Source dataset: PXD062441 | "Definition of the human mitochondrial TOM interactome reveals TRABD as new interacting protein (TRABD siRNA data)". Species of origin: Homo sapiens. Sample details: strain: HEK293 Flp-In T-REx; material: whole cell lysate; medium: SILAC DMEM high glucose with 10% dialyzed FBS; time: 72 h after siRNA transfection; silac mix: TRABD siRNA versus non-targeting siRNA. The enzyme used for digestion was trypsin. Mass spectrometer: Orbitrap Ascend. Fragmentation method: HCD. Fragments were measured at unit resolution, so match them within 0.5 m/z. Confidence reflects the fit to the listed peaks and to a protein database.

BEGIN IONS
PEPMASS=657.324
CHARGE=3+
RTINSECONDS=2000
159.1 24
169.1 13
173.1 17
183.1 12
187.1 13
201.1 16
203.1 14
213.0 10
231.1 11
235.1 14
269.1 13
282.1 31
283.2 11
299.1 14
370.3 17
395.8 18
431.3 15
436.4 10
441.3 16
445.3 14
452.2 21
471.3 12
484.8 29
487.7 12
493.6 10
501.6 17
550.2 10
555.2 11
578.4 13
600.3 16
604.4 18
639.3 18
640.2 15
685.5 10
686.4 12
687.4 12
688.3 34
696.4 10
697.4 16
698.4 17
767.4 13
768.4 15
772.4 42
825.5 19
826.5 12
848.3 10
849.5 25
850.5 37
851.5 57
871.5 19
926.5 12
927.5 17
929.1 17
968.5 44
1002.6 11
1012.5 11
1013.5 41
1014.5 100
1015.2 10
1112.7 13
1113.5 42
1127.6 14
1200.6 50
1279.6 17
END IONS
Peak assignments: y4 (471.3) | y5 +E (600.3) | y7 +GD (772.4) | y8 +V (871.5) | y9 +P (968.5) | y9²⁺ (484.8) | y12 +PDV (1279.6) | y17²⁺ (929.1) | b8²⁺ (452.2) | b9 +V (1002.6) | b9²⁺ (501.6) | b10²⁺ +P (550.2) | y6-H2O (697.4) | y6-NH3 (698.4) | a2 (183.1) | y8²⁺ or b4-NH3 (436.4)
Possible identities:
1. LPNQTHPDVPVGDESQAR(+10) (0.90)
PTMs: a heavy SILAC label on R18; Chemical formula: C76[13C]6H130N22[15N]4O30; Matched intensity: 24%; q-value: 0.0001; Protein: Serine--tRNA ligase, mitochondrial (SARS2, Q9NP81); Protein positions: 170-187; Order not fixed by the main ion series: P2-H6, P7-D8, G12-D13, S15-R18